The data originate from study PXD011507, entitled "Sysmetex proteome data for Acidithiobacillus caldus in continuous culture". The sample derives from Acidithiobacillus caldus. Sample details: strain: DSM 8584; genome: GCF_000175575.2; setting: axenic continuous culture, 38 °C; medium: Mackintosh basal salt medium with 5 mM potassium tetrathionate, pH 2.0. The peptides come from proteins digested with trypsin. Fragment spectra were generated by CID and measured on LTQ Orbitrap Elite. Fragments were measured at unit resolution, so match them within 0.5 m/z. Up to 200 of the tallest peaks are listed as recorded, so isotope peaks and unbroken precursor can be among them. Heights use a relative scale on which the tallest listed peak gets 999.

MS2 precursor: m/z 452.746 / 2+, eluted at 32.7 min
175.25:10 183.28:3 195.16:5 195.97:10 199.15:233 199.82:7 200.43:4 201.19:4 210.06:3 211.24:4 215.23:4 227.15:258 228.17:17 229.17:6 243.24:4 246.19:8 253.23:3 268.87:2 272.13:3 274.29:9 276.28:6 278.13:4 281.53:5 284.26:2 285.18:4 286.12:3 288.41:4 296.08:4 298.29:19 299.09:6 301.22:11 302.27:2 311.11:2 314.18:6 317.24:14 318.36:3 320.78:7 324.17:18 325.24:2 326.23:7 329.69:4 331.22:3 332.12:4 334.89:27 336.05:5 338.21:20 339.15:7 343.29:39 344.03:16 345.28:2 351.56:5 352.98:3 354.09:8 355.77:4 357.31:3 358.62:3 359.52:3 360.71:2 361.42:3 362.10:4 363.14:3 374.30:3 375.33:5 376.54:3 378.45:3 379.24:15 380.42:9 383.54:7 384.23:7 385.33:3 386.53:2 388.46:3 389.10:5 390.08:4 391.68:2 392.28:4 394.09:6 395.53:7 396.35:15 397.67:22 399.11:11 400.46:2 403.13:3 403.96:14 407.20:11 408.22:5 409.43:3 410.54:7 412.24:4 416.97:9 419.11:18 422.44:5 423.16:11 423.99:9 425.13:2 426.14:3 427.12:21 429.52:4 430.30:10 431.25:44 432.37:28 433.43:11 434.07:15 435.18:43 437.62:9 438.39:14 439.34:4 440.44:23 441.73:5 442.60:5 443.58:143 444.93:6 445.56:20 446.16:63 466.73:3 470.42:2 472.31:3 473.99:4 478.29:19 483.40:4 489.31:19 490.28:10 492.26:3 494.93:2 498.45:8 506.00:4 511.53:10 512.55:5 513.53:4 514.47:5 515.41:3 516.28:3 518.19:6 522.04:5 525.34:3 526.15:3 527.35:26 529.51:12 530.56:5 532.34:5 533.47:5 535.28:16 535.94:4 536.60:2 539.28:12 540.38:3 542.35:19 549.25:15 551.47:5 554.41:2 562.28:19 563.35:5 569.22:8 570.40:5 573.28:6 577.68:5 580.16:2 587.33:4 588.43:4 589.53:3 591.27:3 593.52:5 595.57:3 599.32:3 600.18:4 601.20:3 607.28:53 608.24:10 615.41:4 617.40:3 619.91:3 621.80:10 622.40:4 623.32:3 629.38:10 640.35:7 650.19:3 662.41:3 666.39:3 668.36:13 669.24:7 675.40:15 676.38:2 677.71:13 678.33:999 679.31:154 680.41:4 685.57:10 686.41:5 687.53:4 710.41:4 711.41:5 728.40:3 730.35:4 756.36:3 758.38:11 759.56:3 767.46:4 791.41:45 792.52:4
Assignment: IIAEAMEK
Conf.: 0.99
Chemical formula: C39H69N9O13S | Protein match: Chaperonin GroEL (groEL, A0A1E7YW66) | Position in protein: 161-168 | Residues whose order the peaks leave open: A5-K8
Ion assignments:
678.33  y6
227.15  b2
199.15  a2
679.31  y6 M+1
443.58  prec-H2O++
607.28  y5
791.41  y7
427.12  b4
608.24  y5 M+1
792.52  y7 M+1